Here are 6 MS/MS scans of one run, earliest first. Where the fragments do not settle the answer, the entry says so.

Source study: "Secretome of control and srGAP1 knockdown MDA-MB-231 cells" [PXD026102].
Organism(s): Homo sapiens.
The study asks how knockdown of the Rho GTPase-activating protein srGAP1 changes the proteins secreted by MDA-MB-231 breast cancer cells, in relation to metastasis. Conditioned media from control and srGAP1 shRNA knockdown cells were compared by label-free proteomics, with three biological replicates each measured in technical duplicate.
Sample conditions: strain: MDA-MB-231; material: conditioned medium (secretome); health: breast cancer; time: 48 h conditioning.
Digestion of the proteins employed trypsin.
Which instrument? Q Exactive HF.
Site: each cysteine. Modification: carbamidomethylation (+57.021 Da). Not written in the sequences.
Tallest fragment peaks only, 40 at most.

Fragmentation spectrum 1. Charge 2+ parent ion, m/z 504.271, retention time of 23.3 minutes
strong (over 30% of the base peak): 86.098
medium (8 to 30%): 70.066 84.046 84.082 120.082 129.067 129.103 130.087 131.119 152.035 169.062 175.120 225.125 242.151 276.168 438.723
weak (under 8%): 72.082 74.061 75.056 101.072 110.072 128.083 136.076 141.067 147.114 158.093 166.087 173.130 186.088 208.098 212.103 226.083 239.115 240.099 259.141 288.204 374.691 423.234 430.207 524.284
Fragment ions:
175.12 y1
276.17 y2
423.23 y3
524.28 y4
242.15 b2
158.09 y1-NH3
259.14 y2-NH3
374.69 y6-H2O 2+
438.72 y7-H2O 2+
225.13 b2-NH3
74.06 immonium T
84.05 immonium Q-NH3
86.10 immonium L/I
101.07 immonium Q
120.08 immonium F
Candidate: IQQNTFTR 0.75

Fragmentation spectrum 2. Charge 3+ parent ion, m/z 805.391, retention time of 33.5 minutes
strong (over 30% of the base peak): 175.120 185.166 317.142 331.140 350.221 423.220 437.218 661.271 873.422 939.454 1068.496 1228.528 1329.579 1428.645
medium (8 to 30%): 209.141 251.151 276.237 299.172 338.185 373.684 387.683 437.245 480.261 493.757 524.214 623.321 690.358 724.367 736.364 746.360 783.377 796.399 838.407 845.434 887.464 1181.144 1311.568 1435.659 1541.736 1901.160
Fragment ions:
175.12 y1
338.19 y2
623.32 y5
724.37 y6
838.41 y7
939.45 y8
1068.50 y9
1228.53 y10
1329.58 y11
1428.65 y12
1541.74 y13
350.22 b3
736.36 b7
873.42 b8
437.22 b8 2+
493.76 b9 2+
1311.57 y11-H2O
185.17 a2
845.43 a8
251.15 int(LH)
Candidate: VLHEAEGHIVTCETNTGEVYR 0.99
Mods: only the fixed ones
Source protein: Small nuclear ribonucleoprotein Sm D3 (SNRPD3, P62318)
Protein's organism: Homo sapiens

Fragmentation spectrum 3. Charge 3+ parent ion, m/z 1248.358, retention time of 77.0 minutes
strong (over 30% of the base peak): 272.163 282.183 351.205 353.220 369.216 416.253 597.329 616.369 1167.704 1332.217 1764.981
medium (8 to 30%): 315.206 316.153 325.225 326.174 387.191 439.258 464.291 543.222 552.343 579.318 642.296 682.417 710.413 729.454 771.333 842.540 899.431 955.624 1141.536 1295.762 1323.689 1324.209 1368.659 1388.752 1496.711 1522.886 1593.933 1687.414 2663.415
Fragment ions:
315.21 y3
416.25 y4
616.37 y6
729.45 y7
842.54 y8
955.62 y9
1167.70 y11
1295.76 y12
1522.89 y15
1593.93 y16
1764.98 y18
2663.42 y26
1332.22 y26 2+
1388.75 y27 2+
272.16 b3
1323.69 y26-NH3 2+
353.22 b4-H2O
282.18 int(PIA)
316.15 int(SID)
326.17 int(DIP)
369.22 int(PIAS)
387.19 int(ASID)
439.26 int(IDIP)
543.22 int(PSGWD)
552.34 int(PDLLI)
597.33 int(PIASID)
642.30 int(PSGWDV)
Candidate: GLTVPIASIDIPSGWDVEKGNAGGIQPDLLISLTAPK 0.90
Mods: none
Source protein: NAD(P)H-hydrate epimerase (NAXE, Q8NCW5)
Protein's organism: Homo sapiens

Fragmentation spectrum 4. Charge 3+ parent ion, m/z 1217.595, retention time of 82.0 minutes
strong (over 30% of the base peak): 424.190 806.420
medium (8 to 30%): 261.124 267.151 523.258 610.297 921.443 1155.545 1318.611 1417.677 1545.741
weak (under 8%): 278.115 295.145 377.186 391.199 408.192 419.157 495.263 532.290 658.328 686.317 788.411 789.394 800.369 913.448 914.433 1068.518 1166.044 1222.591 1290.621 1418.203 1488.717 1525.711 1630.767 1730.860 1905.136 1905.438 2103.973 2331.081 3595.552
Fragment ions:
610.30 y5
806.42 y7
921.44 y8
1068.52 y9
1155.55 y10
1318.61 y11
1417.68 y12
1488.72 y13
1545.74 y14
1730.86 y16
2103.97 y19
2331.08 y22
1166.04 y22 2+
1222.59 y23 2+
295.15 b2
788.41 y7-H2O
789.39 y7-NH3
267.15 a2
261.12 int(PY)
278.12 int(YN)
377.19 int(VYN)
391.20 int(YNI)
408.19 int(FPY)
424.19 int(PYY)
523.26 int(PYYV)
686.32 int(PYYVY)
800.37 int(PYYVYN)
Candidate: FFPYYVYNIIGGLDEEGKGAVYSFDPVGSYQR 0.90
Mods: none
Source protein: Proteasome subunit beta type-1 (PSMB1, P20618)
Protein's organism: Homo sapiens

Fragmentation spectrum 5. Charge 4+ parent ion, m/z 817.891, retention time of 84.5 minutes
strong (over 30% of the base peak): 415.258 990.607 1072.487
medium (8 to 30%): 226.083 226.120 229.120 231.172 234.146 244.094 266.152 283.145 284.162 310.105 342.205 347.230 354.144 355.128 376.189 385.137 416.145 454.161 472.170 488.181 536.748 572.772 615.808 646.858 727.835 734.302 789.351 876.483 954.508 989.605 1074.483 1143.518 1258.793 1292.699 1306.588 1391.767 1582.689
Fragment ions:
789.35 y6
1072.49 y8
536.75 y8 2+
1143.52 y9
1306.59 y10
1582.69 y12
244.09 b2
734.30 b6
226.08 b2-H2O
488.18 b4-H2O
342.21 int(DII)
376.19 int(VEF)
416.15 int(NDAD)
Candidate: ENFDEVVNDADIILVEFYAPWCGHCKK 0.90
Mods: only the fixed ones
Source protein: Protein disulfide-isomerase A4 (PDIA4, P13667)
Protein's organism: Homo sapiens

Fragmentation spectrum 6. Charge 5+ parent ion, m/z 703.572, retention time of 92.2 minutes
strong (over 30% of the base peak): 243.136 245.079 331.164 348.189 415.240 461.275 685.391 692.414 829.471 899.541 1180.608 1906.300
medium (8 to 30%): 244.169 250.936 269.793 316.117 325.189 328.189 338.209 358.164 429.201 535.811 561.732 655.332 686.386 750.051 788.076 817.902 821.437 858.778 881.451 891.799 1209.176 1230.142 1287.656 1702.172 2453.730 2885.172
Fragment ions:
692.41 y6
829.47 y7
415.24 y7 2+
535.81 y9 2+
881.45 y15 2+
1180.61 y20 2+
1230.14 y21 2+
1287.66 y22 2+
858.78 y22 3+
891.80 y23 3+
316.12 int(ADE)
328.19 int(LVD)
358.16 int(DEL)
429.20 int(LADE)
461.28 int(SLFL)
Candidate: DLADELALVDVIEDKLKGEMMDLQHGSLFLR 0.90
Mods: none
Source protein: L-lactate dehydrogenase A chain (LDHA, P00338)
Protein's organism: Homo sapiens